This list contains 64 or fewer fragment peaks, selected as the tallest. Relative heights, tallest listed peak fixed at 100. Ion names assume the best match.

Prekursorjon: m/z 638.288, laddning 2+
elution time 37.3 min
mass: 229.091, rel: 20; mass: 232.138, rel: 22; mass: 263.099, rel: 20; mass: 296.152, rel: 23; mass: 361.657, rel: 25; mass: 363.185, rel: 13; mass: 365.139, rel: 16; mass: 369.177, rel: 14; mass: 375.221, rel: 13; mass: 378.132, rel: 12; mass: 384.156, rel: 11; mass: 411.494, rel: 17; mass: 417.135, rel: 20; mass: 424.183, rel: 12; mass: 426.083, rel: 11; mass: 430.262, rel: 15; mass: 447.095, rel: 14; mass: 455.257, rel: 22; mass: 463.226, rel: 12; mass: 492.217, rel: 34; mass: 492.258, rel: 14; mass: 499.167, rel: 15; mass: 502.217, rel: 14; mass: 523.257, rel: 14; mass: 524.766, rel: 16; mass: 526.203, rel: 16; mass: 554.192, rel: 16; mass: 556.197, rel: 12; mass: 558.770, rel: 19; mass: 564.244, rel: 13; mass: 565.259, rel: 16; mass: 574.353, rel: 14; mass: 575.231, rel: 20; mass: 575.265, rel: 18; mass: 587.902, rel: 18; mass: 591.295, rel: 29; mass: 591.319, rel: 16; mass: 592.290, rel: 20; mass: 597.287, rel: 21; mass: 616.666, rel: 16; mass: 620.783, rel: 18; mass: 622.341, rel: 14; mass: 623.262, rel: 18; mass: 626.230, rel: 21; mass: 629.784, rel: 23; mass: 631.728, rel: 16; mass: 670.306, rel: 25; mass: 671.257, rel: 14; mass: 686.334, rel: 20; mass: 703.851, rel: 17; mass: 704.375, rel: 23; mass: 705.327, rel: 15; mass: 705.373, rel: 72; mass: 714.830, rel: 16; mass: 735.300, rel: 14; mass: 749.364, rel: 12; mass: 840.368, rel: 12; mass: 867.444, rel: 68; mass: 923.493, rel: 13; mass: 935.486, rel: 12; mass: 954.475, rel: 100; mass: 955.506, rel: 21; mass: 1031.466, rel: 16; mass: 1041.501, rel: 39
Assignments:
232.138	y2+
363.185	y3+
492.217	y4+
591.295	y5+
296.152	y5++
704.375	y6+
867.444	y7+
954.475	y8+
1041.501	y9+
554.192	b5-H2O+
629.784	precursor-NH3++
Candidates:
1. M[Oxidation]SSSYIVEMGR (secure, 99%)
Modifications: oxidation on M1; Formula: C52H86N14O19S2; Monoisotopic mass: 1274.5635 Da; Intensity explained: 30%; Backbone bonds with an ion: 8 of 10; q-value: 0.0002; Precursor neutral mass: 1274.561 Da; Residues whose order the peaks leave open: M1-S2, G10-R11

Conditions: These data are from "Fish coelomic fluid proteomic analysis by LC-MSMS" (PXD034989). Enzymatic digestion was performed using trypsin. The instrument in this experiment was timsTOF Pro.